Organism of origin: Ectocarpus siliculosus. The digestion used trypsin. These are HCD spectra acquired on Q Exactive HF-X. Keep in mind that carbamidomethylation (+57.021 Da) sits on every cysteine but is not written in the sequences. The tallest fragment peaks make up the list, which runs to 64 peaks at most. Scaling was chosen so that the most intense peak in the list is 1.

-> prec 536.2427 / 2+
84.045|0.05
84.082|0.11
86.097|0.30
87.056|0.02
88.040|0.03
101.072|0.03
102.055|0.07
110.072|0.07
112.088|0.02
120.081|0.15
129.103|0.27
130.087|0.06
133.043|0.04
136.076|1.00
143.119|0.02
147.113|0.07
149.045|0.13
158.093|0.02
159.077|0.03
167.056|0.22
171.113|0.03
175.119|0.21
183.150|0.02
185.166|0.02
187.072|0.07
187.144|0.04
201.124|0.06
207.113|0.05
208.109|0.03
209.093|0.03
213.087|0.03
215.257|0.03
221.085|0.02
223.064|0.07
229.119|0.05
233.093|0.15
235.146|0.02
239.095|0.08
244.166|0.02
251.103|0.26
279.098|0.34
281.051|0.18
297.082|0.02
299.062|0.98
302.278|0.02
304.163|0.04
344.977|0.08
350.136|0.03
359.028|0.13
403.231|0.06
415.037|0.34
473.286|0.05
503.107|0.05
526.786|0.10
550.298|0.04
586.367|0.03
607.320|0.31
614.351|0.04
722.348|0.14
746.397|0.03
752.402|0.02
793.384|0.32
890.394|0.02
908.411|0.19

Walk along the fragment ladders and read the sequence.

Precursor (2+) at m/z 536.2427: neutral mass 1070.471 Da.

We read the y series from the C-terminus, starting from water plus a proton (19.018):
y1 175.119: +156.101 = R
y2 304.163: +129.044 = E
y3 403.231: +99.068 = V
y4 550.298: +147.067 = F
y5 607.320: +57.022 = G
y6 722.348: +115.028 = D
y7 793.384: +71.036 = A
y8 908.411: +115.027 = D
Remainder from the last y ion to MH+: 163.07 = Y

b ladder, starting at 1.007 for a proton, read from the N-terminus:
b2 279.098: +278.091 = a gap consistent with D + Y, or F + M, or M + M(+15.99)
b3 350.136: +71.038 = A

The matching peptide is YDADGFVER; 1070.467 Da is its calculated mass.

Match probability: 99%
Peaks accounted for: imm(E-H2O) = 84.045; imm(D) = 88.040; imm(E) = 102.055; imm(R-NH3) = 112.088; imm(F) = 120.081; imm(Y) = 136.076; y1-NH3 = 158.093; int DA-CO = 159.077; y1 = 175.119; int DA = 187.072; int VE-CO = 201.124; int VE = 229.119; a2 = 251.103; b2 = 279.098; y2 = 304.163; b3 = 350.136; y3 = 403.231; y4 = 550.298; y5 = 607.320; y6 = 722.348; y7 = 793.384; y8-H2O = 890.394; y8 = 908.411